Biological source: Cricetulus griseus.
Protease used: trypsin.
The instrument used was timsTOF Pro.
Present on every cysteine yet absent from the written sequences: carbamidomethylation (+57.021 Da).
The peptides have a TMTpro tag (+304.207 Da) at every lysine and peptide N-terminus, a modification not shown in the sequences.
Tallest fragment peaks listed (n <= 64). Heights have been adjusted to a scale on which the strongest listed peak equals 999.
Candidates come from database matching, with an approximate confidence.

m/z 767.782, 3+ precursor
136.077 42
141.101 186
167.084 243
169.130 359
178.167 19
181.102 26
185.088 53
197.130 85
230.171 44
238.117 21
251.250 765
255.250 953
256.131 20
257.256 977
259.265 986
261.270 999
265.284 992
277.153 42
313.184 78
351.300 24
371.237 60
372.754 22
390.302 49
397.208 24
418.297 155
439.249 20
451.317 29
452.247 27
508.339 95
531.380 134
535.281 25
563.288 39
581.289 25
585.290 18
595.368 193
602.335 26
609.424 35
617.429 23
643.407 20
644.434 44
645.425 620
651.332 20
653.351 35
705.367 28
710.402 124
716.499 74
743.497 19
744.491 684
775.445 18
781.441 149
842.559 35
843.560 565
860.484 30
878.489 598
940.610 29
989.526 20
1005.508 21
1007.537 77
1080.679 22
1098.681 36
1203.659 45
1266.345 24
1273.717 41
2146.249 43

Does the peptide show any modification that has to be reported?
No, there is none to report.

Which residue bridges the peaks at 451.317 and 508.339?
Observed difference: 57.022. Matching residue: glycine (G). Residue mass: 57.021.

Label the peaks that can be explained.
313.18 → int(NVV)
390.30 → a1
397.21 → int(APVE)
418.30 → b1
451.32 → y1
452.25 → int(PSAPV)
508.34 → y2
531.38 → b2
581.29 → int(PSAPVE)
595.37 → y3
602.34 → y9++
617.43 → a3
645.43 → b3
710.40 → y4
716.50 → a4
744.49 → b4
781.44 → y5
843.56 → b5
860.48 → y6-H2O
878.49 → y6
940.61 → b6
989.53 → y7-H2O
1007.54 → y7
1080.68 → b8-H2O
1098.68 → b8
1203.66 → y9

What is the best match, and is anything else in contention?
LINVVPSAPVEPADSGK
Estimated probability: 0.99

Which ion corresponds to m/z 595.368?
That peak, m/z 595.368, is y3: the last 3 residues (SGK), charge 1+.

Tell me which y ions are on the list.
y1, y2, y3, y4, y5, y6, y7 and y9.

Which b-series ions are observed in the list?
b1, b2, b3, b4, b5, b6 and b8.